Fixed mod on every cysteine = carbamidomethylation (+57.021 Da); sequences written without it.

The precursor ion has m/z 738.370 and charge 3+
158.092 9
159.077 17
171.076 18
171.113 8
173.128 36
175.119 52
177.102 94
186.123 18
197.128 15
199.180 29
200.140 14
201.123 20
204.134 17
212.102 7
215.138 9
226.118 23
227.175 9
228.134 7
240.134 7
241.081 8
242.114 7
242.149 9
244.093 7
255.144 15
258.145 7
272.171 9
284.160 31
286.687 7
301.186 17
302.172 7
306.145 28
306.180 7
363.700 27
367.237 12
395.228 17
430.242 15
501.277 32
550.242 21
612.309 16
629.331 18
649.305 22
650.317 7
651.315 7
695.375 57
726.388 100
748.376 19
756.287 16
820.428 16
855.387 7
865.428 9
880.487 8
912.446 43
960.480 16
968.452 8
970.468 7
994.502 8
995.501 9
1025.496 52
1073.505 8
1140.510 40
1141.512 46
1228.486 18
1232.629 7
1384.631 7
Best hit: TSLIAASGKEDDLGEPQAASPR (confidence 90%)
Modified residues: none
Monoisotopic mass: 2212.0972 Da
Explained intensity: 32%
Bonds covered: 9 of 21
Protein match: G protein-regulated inducer of neurite outgrowth 3 (GPRIN3, Q6ZVF9)
Residues: 13-34
Order taken from the database: T1-L3, I4-K9, E10-L13, G14-E15, A19-S20
Ions assigned:
y1: 175.119
y2: 272.171
y4: 430.242
y5: 501.277
y6: 629.331
y7: 726.388
y7²⁺: 363.700
y9: 912.446
y13: 1384.631
b3: 302.172
y1-NH3: 158.092
y2-NH3: 255.144
y6-NH3: 612.309
b2-H2O: 171.076
b3-H2O: 284.160

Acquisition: The sample material stems from Homo sapiens. The protein sample was treated with trypsin for digestion. Spectra were acquired by HCD fragmentation.